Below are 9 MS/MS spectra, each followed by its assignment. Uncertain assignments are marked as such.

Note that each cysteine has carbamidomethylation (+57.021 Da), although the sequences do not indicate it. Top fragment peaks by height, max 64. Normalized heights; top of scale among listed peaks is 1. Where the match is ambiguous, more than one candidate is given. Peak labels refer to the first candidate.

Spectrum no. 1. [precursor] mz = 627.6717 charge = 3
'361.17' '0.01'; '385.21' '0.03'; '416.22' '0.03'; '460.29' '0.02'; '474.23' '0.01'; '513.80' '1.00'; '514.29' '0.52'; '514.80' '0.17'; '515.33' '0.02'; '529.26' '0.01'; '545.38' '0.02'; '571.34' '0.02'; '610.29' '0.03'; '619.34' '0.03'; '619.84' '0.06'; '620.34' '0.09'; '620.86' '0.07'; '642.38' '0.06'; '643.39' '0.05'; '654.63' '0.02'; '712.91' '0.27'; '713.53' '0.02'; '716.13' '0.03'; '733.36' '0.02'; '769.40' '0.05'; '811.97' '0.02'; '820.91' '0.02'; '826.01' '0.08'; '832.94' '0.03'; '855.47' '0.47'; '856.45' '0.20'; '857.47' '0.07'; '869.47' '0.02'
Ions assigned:
y9++: 513.80
b4+: 514.29
b7+: 855.47
b7+ isotope: 856.45
y11++: 619.84
y6+: 642.38
y4+: 416.22
y10++: 571.34
b12++: 733.36
Suggested sequence: MLRLEPDLRDPEAVAR
Estimated probability: 0.90
Alternative assignments: none close
Precursor error: -0.3 ppm | Bond coverage: 6 of 15 | Protein's organism: Acidithiobacillus caldus

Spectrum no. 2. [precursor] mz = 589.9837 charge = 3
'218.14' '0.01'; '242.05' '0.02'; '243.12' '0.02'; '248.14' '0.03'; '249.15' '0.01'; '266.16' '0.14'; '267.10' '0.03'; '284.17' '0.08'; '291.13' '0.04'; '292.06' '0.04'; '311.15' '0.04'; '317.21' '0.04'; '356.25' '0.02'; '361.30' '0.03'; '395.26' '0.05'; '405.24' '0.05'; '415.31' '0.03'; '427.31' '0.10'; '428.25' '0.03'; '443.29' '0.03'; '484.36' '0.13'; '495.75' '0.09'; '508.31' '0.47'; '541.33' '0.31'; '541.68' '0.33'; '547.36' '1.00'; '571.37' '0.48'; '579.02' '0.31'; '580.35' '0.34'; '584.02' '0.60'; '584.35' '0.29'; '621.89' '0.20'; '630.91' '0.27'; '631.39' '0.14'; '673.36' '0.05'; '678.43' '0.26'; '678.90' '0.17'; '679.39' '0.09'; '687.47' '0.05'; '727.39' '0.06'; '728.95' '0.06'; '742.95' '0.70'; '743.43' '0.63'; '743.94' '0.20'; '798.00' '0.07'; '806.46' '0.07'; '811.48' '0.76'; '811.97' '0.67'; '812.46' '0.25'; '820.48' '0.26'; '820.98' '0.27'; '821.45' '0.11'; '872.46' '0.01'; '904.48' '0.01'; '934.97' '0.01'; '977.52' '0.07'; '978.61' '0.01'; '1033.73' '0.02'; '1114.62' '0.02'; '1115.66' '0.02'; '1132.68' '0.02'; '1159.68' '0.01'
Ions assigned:
b13++: 811.48
b12++: 742.95
precursor-H2O+++: 584.02
b4+: 508.31
b13+++: 541.68
y10++: 630.91
b7+: 820.48
b11++: 678.43
y10-H2O++: 621.89
a2+ or y2-H2O+: 266.16
b12+++: 495.75
y2+: 284.17
y13++: 806.46
y12-H2O++: 728.95
y3-H2O+: 395.26
y7+++: 317.21
y9-NH3+: 1115.66
y9-H2O+: 1114.62
y9+: 1132.68
Suggested sequence: RHVDQALLREHEHK
Estimated probability: 0.99
Alternative assignments: none close
Precursor error: +0.2 ppm | Bond coverage: 7 of 13 | Protein's organism: Acidithiobacillus caldus

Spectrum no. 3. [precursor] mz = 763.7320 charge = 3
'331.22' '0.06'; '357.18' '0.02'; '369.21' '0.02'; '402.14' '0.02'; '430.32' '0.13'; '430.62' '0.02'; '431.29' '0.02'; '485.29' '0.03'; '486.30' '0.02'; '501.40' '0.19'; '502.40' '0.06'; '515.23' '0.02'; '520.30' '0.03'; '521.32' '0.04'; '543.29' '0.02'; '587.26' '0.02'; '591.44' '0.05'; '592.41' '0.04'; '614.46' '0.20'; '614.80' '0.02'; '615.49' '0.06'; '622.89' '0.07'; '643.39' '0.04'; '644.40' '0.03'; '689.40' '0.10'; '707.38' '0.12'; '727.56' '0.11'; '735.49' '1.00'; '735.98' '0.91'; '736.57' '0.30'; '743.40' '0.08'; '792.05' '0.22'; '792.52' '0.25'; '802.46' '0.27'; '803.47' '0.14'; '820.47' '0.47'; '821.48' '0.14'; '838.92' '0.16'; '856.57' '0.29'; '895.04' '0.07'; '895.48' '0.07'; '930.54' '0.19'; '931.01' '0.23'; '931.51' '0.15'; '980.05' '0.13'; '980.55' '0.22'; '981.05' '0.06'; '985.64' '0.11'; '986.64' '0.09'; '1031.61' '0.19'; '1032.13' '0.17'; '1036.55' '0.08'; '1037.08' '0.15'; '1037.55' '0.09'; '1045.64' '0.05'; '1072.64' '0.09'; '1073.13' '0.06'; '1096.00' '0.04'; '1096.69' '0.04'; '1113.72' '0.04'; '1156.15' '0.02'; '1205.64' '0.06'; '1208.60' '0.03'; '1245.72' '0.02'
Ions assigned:
y13++: 735.49
b8+: 820.47
y8+: 856.57
b8-H2O+: 802.46
y14++: 792.05
y6+: 614.46
y5+: 501.40
b17++: 930.54
b8-H2O+ isotope: 803.47
b8+ isotope: 821.48
b18++: 980.05
y4+: 430.32
b7+: 707.38
y7+: 727.56
y9+: 985.64
b7-H2O+: 689.40
y18++: 1037.55
b19++: 1036.55
y11++: 622.89
b16++: 895.04
y3+: 331.22
y5+ isotope: 502.40
b10+: 1045.64
y10+: 1113.72
y10-NH3+: 1096.69
b6-NH3+: 543.29
Suggested sequence: SAGTQDFLPQMQEELLAVIAK
Estimated probability: 0.99
Alternative assignments: none close
Precursor error: +0.8 ppm | Bond coverage: 13 of 20 | Protein's organism: Acidithiobacillus caldus

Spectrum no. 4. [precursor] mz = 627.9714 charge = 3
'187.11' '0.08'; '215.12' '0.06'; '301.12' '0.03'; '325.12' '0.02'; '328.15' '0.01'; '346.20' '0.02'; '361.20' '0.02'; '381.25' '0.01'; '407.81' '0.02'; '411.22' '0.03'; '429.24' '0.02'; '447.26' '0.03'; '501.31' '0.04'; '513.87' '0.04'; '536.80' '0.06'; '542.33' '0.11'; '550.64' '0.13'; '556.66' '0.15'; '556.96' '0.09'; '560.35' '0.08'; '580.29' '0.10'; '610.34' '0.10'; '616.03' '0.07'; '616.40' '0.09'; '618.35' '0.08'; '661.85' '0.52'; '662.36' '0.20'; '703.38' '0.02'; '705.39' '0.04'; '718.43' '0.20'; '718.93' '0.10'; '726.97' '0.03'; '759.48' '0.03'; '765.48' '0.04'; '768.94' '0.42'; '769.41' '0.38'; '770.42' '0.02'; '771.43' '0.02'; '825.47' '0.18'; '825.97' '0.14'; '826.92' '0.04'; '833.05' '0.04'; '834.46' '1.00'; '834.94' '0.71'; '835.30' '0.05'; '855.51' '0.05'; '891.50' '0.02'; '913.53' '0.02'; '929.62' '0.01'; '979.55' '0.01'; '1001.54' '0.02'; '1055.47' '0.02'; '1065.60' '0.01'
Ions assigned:
y14++: 834.46
y11++: 661.85
y13++: 768.94
y12++: 718.43
y14-H2O++: 825.47
y14+++: 556.66
b5-H2O+: 542.33
y10++: 580.29
b5+: 560.35
a2+: 187.11
b11-H2O++: 618.35
y9++: 536.80
b2+: 215.12
y8++: 501.31
b6-H2O+: 705.39
b4+: 447.26
y6-H2O+: 771.43
y8+: 1001.54
b3+: 346.20
Suggested sequence: TLMTLYSAPDCVFAHR
Estimated probability: 0.90
Alternative assignments: none close
Precursor error: +0.6 ppm | Bond coverage: 7 of 15 | Protein's organism: Acidithiobacillus caldus

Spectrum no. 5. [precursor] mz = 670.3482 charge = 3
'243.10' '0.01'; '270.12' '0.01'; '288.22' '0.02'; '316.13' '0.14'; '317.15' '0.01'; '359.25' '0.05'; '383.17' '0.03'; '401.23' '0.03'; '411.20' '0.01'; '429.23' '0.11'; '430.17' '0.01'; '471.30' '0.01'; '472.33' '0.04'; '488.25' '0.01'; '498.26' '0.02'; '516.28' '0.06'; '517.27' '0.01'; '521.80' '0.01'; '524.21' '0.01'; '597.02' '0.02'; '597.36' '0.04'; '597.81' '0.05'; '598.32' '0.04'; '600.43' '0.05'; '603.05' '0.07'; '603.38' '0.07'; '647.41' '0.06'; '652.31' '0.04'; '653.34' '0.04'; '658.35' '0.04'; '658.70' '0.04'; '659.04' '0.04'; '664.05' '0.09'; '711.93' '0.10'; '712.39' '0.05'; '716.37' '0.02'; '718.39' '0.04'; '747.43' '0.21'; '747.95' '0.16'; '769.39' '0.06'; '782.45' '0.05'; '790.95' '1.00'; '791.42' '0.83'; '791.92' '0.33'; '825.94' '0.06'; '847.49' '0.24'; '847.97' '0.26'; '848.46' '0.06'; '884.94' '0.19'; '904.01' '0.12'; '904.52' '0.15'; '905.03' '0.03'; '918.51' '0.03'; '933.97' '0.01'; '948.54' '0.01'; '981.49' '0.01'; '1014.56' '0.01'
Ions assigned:
y14++: 790.95
y15++: 847.49
y13++: 747.43
b3+: 316.13
y16++: 904.01
b4+: 429.23
y12++: 711.93
y11++: 647.41
b15++: 825.94
b5+: 516.28
b14++: 769.39
y3+: 359.25
y10++: 597.81
y5+: 600.43
y4+: 472.33
y6-H2O+: 653.34
b5-H2O+: 498.26
b7+: 716.37
b5+ isotope: 517.27
b4+ isotope: 430.17
Suggested sequence: SDLLSAEVHQEEAQLALR
Estimated probability: 0.99
Alternative assignments: none close
Precursor error: +0.1 ppm | Bond coverage: 10 of 17 | Protein's organism: Acidithiobacillus caldus

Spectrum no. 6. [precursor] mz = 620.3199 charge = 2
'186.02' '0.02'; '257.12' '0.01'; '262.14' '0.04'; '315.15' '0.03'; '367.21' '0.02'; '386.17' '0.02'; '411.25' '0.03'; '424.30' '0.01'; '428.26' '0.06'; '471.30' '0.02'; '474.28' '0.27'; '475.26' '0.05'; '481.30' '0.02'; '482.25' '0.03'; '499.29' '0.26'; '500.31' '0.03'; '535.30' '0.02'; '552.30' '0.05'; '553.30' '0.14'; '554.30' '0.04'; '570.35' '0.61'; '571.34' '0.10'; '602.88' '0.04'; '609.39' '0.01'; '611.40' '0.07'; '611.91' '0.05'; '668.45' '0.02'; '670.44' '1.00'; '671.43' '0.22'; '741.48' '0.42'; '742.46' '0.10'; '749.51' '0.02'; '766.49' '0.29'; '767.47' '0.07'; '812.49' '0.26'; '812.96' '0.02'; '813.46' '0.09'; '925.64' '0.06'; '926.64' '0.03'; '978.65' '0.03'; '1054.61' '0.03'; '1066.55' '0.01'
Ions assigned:
y6+: 670.44
b6+: 570.35
y7+: 741.48
b8+: 766.49
y4+: 474.28
y8+: 812.49
b5+: 499.29
y6+ isotope: 671.43
b6-NH3+: 553.30
b6+ isotope: 571.34
y7+ isotope: 742.46
b8+ isotope: 767.47
precursor-H2O++: 611.40
b4+: 428.26
y9+: 925.64
b6-H2O+: 552.30
y4+ isotope: 475.26
y2+: 262.14
b6-NH3+ isotope: 554.30
y10+: 1054.61
b5+ isotope: 500.31
b10+: 978.65
b4-NH3+: 411.25
y9+ isotope: 926.64
b3+: 315.15
b5-NH3+: 482.25
a5+: 471.30
b5-H2O+: 481.30
b8-NH3+: 749.51
Suggested sequence: GQELAAPVPDSR
Estimated probability: 0.99
Alternative assignments: none close
Precursor error: -0.2 ppm | Bond coverage: 7 of 11 | Protein's organism: Acidithiobacillus caldus

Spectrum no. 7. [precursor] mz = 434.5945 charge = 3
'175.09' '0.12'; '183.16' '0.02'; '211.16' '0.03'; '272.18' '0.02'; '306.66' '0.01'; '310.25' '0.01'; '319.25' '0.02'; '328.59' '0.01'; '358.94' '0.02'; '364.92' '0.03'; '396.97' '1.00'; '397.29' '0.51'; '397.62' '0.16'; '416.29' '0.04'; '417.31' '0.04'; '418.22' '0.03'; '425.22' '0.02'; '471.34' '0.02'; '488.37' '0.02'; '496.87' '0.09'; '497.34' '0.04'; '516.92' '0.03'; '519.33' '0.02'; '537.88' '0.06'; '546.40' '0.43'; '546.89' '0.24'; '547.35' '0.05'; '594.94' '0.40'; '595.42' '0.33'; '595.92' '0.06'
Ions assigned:
y10+++: 396.97
y9++: 546.40
y10++: 594.94
y1+: 175.09
y8++: 496.87
b2+: 211.16
a2+: 183.16
b3+: 310.25
Suggested sequence: LPVQTVFVSRR
Estimated probability: 0.99
Alternative assignments: none close
Precursor error: +0.1 ppm | Bond coverage: 4 of 10 | Protein's organism: Acidithiobacillus caldus

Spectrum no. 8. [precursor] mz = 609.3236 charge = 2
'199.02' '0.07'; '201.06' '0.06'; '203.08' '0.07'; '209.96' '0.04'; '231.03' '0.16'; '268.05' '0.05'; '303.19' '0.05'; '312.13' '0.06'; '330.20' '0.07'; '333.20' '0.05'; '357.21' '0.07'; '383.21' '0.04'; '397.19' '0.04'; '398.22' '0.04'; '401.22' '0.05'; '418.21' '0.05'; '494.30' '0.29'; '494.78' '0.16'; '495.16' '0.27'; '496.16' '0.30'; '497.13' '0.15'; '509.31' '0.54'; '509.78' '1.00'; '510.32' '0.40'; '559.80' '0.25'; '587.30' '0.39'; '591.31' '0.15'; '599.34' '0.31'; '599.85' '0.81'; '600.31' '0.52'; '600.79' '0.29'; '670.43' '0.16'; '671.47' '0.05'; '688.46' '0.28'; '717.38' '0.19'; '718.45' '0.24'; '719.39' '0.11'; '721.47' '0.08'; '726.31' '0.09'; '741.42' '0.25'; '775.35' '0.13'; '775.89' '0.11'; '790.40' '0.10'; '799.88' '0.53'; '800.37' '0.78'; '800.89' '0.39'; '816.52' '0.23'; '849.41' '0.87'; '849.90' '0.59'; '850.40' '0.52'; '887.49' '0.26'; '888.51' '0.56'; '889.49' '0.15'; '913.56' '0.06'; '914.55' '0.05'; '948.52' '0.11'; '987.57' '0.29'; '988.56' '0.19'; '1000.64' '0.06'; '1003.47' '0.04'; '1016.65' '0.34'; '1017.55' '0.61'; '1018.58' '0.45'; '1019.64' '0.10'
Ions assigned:
b7+: 800.37
y8+: 888.51
precursor-H2O++: 600.31
y9++: 494.30
y9+: 987.57
y10++: 559.80
y7+: 741.42
y9+ isotope: 988.56
b2+: 231.03
y6+: 670.43
y8+ isotope: 889.49
a2+: 203.08
b3+: 330.20
y2-NH3+: 201.06
b9+: 1000.64
b3-H2O+: 312.13
b8+: 913.56
y6+ isotope: 671.47
y4-NH3+: 401.22
y4+: 418.21
Suggested sequence: VMVFADHLSAK
Estimated probability: 0.99
Alternative assignments: none close
Precursor error: +4.3 ppm | Bond coverage: 8 of 10

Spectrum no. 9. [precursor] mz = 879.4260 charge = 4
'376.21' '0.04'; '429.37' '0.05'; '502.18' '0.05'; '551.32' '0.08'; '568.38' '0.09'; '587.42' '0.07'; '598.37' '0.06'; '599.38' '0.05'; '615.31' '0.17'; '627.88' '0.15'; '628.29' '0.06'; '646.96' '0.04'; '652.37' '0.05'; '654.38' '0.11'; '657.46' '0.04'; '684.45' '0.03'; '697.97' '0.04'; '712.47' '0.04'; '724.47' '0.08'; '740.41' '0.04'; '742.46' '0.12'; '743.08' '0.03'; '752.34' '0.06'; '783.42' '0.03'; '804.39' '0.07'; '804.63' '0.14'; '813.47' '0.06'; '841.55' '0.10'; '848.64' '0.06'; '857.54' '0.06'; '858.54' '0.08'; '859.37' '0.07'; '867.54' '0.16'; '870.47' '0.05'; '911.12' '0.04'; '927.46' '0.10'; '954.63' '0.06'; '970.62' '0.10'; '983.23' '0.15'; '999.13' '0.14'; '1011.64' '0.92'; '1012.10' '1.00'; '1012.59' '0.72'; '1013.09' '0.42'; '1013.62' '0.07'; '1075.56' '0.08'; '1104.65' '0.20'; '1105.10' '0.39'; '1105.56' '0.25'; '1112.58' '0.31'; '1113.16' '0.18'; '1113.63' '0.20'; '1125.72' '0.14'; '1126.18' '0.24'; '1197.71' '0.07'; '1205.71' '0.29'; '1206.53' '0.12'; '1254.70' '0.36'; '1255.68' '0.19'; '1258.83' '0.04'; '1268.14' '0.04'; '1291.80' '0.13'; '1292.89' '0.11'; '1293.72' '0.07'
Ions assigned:
y12+: 1254.70
y21++: 1112.58
y12+ isotope: 1255.68
b9+: 867.54
y12++: 627.88
b13+: 1291.80
b13+ isotope: 1292.89
b6+: 568.38
y6+: 652.37
y7+: 783.42
y13++: 684.45
Suggested sequence: VSPLGNPAMPMPVPMPTLAM[Oxidation]VLPGMEGMATAMMK
Estimated probability: 0.45
Alternative assignments: VSPLGNPAMPMPVPM[Oxidation]PTLAMVLPGMEGMATAMMK (confidence 0.10); anything else (confidence 0.45)
The peaks do not settle the modification site.

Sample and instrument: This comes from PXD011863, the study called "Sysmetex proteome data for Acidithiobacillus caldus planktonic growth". The material is from Acidithiobacillus caldus. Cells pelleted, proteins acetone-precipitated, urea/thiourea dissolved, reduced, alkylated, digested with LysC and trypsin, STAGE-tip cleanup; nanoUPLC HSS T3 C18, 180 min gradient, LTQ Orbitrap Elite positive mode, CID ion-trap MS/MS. The peptides come from proteins digested with trypsin. Spectra from LTQ Orbitrap Elite. MS2 resolution: low (0.5 m/z tolerance).